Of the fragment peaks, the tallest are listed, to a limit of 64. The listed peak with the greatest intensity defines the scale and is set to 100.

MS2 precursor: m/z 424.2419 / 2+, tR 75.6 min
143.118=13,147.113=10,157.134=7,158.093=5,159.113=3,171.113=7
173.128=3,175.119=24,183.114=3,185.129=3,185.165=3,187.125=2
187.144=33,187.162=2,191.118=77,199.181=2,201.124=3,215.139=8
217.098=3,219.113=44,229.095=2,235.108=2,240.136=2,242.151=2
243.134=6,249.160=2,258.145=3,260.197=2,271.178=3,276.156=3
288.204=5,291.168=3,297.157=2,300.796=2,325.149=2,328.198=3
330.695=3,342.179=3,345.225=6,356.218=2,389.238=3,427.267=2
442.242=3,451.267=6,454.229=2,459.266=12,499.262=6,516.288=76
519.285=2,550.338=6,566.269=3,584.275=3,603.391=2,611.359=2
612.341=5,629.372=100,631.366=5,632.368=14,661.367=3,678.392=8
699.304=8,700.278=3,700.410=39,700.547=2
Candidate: FALGNGLR (99%)
Calculated mass: 846.4712 Da; Explained intensity: 71%; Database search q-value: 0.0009
Annotation: y1 = 175.119, y2 = 288.204, y3 = 345.225, y4 = 459.266, y5 = 516.288, y6 = 629.372, y7 = 700.410, b2 = 219.113, y1-NH3 = 158.093, y2-NH3 = 271.178, y3-NH3 = 328.198, y4-NH3 = 442.242, y5-NH3 = 499.262, y6-NH3 = 612.341, a2 = 191.118, int(LG-CO) = 143.118, int(AL-CO) = 157.134, int(LG) = 171.113, int(AL) = 185.129, int(GNG) = 229.095, int(ALG) = 242.151, int(LGNG) = 342.179

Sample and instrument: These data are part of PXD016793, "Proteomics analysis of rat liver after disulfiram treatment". organism=Rattus norvegicus. Sample conditions: strain: Sprague-Dawley; material: liver; treatment: none (standard diet alone); dose: 0 mg/kg body weight; medium: standard diet; time: 12 weeks. Proteins were digested with trypsin. Acquisition details: instrument Q Exactive, fragmentation HCD.